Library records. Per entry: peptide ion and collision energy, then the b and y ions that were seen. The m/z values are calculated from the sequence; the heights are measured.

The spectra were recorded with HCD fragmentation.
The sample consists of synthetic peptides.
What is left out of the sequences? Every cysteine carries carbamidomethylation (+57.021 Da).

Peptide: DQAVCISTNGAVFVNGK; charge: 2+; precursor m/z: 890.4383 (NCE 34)
(315.13 100) b3
(244.09 85) b2
(147.11 55) y1
(564.31 32) y5
(318.18 24) y3
(204.13 22) y2
(414.20 18) b4
(417.25 15) y4
(791.44 15) y8
(1046.46 13) b10
(663.38 10) y6
(396.22 9) y8 2+

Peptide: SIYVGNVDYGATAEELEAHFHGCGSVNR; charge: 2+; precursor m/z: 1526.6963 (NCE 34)
(886.39 100) y8
(749.34 92) y7
(364.19 75) b3
(1033.46 71) y9
(1241.56 69) y11
(1170.52 55) y10
(201.12 47) b2
(175.12 36) y1
(532.28 33) y5
(1370.60 27) y12
(1483.69 25) y13
(692.31 24) y6
(1102.99 20) y20 2+
(1741.77 15) y15
(1612.73 15) y14
(733.39 15) b7
(1021.46 13) y19 2+
(1812.81 12) y16
(289.16 11) y2
(475.26 11) y4
(1913.86 11) y17
(388.23 9) y3
(634.32 8) b6

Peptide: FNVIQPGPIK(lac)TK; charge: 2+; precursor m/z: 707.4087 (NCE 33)
(812.49 100) y7
(262.12 91) b2
(361.19 52) b3
(715.43 13) y6
(1053.63 12) y9
(448.28 11) y3
(658.41 9) y5
(474.27 5) b4
(1152.70 4) y10
(940.55 4) y8
(248.16 3) y2
(406.75 3) y7 2+
(147.11 2) y1
(602.33 2) b5
(358.22 1) y6 2+

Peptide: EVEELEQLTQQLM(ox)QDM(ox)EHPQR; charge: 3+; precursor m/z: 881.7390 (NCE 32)
(400.23 100) y3
(229.12 64) b2
(175.12 50) y1
(358.16 40) b3
(1022.46 30) y16 2+
(837.37 28) y13 2+
(893.91 24) y14 2+
(537.29 22) y4
(487.20 22) b4
(1056.45 21) y8
(813.37 13) y6
(600.29 12) b5
(1122.49 9) b18 2+
(1203.49 7) y9
(303.18 7) y2
(857.39 6) b7
(407.19 5) y6 2+
(666.33 5) y5
(928.39 5) y7
(1444.63 4) y11
(269.15 4) y4 2+
(1977.88 2) b16
(1257.58 2) y20 2+

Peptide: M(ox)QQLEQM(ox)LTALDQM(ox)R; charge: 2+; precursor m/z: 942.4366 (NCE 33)
(404.16 100) b3
(276.10 83) b2
(175.12 47) y1
(850.41 42) y7
(450.21 42) y3
(749.36 41) y6
(963.49 36) y8
(565.24 35) y4
(678.32 32) y5
(517.24 32) b4
(1367.63 27) y11
(1238.59 26) y10
(646.29 15) b5
(322.15 12) y2

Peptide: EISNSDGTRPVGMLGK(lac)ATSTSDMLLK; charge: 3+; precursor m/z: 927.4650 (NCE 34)
(995.51 100) y9
(1066.54 86) y10
(894.46 66) y8
(1269.63 51) y24 2+
(1514.73 42) b15
(1323.68 40) y12
(807.43 34) y7
(504.32 33) y4
(260.20 32) y2
(243.13 30) b2
(147.11 26) y1
(1068.06 23) y20 2+
(1169.09 23) y22 2+
(960.44 21) b9
(373.28 21) y3
(1457.71 16) b14
(1261.10 16) b24 2+
(1266.66 16) y11
(706.38 15) y6
(1344.62 14) b13
(1125.58 14) y21 2+
(1226.11 13) y23 2+
(1436.77 12) y13
(619.35 9) y5
(1156.56 9) b11
(1213.58 6) b12
(1624.83 5) y15
(330.17 5) b3
(672.81 5) b13 2+

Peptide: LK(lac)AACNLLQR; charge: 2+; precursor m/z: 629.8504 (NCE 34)
(314.21 100) b2
(385.24 95) b3
(175.12 53) y1
(643.39 27) y5
(416.26 24) y3
(303.18 21) y2
(529.35 13) y4
(456.28 6) b4